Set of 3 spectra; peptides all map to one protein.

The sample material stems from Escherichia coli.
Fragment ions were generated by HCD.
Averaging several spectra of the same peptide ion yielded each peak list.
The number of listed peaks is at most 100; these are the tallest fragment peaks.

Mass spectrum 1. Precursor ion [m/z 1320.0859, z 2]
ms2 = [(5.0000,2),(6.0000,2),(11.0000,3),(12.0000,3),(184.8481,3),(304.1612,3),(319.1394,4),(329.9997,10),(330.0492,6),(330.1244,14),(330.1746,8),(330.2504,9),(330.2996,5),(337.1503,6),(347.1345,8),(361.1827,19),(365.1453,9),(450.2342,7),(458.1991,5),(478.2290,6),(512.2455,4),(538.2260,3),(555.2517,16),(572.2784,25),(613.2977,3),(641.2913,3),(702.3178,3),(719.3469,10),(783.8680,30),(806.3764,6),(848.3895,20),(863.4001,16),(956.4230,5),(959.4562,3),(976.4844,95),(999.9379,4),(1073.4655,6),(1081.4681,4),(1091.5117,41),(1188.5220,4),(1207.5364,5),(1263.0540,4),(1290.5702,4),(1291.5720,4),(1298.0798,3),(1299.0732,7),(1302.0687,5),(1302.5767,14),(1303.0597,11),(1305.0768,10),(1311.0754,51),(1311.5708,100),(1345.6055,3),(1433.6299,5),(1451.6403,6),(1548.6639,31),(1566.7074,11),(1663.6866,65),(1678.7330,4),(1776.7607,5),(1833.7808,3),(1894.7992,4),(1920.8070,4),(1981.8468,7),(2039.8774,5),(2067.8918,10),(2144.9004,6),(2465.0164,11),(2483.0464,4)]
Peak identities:
mz,ion
304.16,y2
361.18,y3
572.28,y5
719.35,y6
806.38,y7
863.40,y8
976.48,y9
1091.51,y10
783.87,y14 2+
848.39,y15 2+
956.42,y17 2+
999.94,y18 2+
1081.47,y19 2+
1263.05,y22 2+
1291.57,y23 2+
365.15,b4
478.23,b5
641.29,b6
1433.63,b13
1548.66,b14
1663.69,b15
1776.76,b16
1833.78,b17
1920.81,b18
2067.89,b19
458.20,y4-NH3
555.25,y5-NH3
702.32,y6-NH3
959.46,y9-NH3
1188.52,y11-H2O
1345.61,y12-NH3
1678.73,y15-NH3
1981.85,y18-NH3
2144.90,y19-NH3
347.13,b4-H2O
337.15,a4
450.23,a5
613.30,a6
2039.88,a19
1311.08,precursor-H2O 2+
1311.57,precursor-NH3 2+
Candidate peptides:
1. GGSYIYSSEEGFRDDIGSFPNGER (99%)

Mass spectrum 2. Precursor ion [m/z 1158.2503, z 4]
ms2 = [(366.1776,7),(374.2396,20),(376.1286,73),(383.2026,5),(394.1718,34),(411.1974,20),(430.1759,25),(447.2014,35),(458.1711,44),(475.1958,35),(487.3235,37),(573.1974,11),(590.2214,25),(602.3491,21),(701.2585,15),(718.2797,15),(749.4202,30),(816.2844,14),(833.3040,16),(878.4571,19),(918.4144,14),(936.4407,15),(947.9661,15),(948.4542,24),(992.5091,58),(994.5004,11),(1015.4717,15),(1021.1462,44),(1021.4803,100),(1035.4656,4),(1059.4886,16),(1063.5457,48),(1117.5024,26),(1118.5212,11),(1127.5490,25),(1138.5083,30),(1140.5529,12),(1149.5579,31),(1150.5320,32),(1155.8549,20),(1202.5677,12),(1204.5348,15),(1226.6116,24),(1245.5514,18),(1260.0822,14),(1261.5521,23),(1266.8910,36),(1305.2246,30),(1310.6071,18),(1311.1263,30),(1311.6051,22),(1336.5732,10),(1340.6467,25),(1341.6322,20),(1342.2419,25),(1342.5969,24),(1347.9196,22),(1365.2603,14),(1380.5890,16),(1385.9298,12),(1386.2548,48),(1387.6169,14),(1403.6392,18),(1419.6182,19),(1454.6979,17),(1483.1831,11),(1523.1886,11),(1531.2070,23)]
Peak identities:
mz,ion
374.24,y3
487.32,y4
602.35,y5
749.42,y6
878.46,y7
992.51,y8
1063.55,y9
1226.61,y10
1340.65,y11
947.97,y16 2+
1202.57,y20 2+
1260.08,y21 2+
1310.61,y22 2+
1403.64,y23 2+
1531.21,y26 2+
1021.15,y26 3+
1204.53,y31 3+
1385.93,y35 3+
376.13,b4
475.20,b5
590.22,b6
718.28,b7
833.30,b8
411.20,b5-CH4SO
458.17,b5-NH3
573.20,b6-NH3
701.26,b7-NH3
816.28,b8-NH3
447.20,a5
430.18,int QDW
948.45,y16 2+ 13C
1021.48,y26 3+ 13C
1311.13,y22 2+ 13C
1341.63,y11 13C
1386.25,y35 3+ 13C
Candidate peptides:
1. GGNM(ox)VDQDWM(ox)DSSNPGTWTDESRHPDTQLNYANEFDLNIK (99%)

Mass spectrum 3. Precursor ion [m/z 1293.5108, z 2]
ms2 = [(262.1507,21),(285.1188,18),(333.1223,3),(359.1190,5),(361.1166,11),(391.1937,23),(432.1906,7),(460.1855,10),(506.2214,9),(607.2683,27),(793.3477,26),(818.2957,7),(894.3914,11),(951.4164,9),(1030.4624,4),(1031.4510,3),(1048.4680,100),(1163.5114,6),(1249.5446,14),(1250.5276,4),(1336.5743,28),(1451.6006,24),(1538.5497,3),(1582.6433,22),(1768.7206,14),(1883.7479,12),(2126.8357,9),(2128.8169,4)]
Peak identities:
mz,ion
262.15,y2
391.19,y3
506.22,y4
607.27,y5
793.35,y6
894.39,y7
951.42,y8
1048.47,y9
1249.54,y11
1336.57,y12
1451.60,y13
1582.64,y14
1768.72,y15
1883.75,y16
2126.84,y18
361.12,b4
460.19,b5
818.30,b8
1538.55,b14
1030.46,y9-H2O
1031.45,y9-NH3
333.12,a4
432.19,a5
359.12,int DQD
1250.53,y11 13C
Candidate peptides:
1. GGN(deam)MVDQDWMDSSNPGTWTDESR (99%)

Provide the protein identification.
Protease 7 (ompT, P09169).

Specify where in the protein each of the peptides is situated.
GGNMVDQDWMDSSNPGTWTDESR (98-120), GGNMVDQDWMDSSNPGTWTDESRHPDTQLNYANEFDLNIK (98-137), GGSYIYSSEEGFRDDIGSFPNGER (165-188).

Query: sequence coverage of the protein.
The sequence coverage is 64 of 317 residues, equal to 20%.